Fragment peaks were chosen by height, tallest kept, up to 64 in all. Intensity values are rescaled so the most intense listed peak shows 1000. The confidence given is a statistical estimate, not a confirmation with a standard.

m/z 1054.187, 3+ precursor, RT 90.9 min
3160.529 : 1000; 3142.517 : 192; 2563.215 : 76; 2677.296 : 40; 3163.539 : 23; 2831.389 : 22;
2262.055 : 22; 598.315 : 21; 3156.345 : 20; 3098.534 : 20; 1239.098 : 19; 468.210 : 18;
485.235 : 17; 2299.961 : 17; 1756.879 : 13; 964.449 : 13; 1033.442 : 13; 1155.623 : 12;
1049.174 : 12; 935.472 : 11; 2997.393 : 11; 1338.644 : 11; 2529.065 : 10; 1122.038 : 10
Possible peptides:
#1 QAEGVLSSQEYVLSHTEM[Oxidation]PGTLQAADAAIK (confidence 60%)
Observed mass: 3159.539 Da
Fragment ions:
m/z 3160.529: p
m/z 2563.215: y24
m/z 598.315: b6
m/z 468.210: b5-17
m/z 485.235: b5
m/z 1756.879: y17
m/z 1155.623: y12
m/z 935.472: y18^2+
m/z 2997.393: b29-17
m/z 1338.644: y25^2+
m/z 1122.038: b21-18^2+

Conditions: The sample originates from Homo sapiens. Recorded for this sample: material: esophageal biopsy. The peptides result from digestion with trypsin. The data come from timsTOF Pro 2.